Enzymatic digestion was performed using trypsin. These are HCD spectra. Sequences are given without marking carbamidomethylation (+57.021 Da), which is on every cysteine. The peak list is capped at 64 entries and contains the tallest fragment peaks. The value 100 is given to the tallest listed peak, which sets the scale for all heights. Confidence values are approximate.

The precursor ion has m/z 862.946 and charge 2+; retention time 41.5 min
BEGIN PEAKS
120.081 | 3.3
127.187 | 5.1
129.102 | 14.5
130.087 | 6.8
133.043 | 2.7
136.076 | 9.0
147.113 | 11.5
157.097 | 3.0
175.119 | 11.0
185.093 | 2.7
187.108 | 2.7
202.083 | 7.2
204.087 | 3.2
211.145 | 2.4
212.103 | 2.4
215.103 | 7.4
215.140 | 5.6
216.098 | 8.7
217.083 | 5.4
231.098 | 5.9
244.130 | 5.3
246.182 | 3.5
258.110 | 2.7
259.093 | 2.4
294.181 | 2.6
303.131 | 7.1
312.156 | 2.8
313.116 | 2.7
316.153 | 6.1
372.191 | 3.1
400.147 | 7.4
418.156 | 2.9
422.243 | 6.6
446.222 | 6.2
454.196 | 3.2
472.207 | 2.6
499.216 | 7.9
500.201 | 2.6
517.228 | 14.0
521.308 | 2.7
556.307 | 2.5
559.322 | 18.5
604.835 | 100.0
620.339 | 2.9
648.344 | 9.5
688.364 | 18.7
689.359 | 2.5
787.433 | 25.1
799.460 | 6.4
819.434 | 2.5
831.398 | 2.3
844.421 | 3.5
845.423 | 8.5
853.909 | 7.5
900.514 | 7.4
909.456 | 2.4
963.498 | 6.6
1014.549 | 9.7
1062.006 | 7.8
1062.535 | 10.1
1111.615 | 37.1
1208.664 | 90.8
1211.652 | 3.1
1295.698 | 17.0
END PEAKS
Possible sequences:
1) VDTNSPPNIVEGGAQVK, probability 0.99
Modifications: none
Monoisotopic mass: 1723.8741 Da
Explained intensity: 73%
Backbone bonds with an ion: 12 of 16
Residues whose order the peaks leave open: V1-D2, G12-Q15
Peak assignments: y1 147.11; y2 246.18; y6 559.32; y7 688.36; y8 787.43; y9 900.51; y10 1014.55; y11 1111.62; y11²⁺ 556.31; y12 1208.66; y12²⁺ 604.84; y13 1295.70; b2 215.10; b3 316.15; b5 517.23; y1-H2O 129.10; y1-NH3 130.09; b5-H2O 499.22; b5-NH3 500.20; a2 187.11; internal SP-CO 157.10; internal SP 185.09; internal NS 202.08; internal PN 212.10; internal TN 216.10; internal DT 217.08; internal TNS 303.13; internal DTNS 418.16; internal PPNI 422.24; internal PPNIV 521.31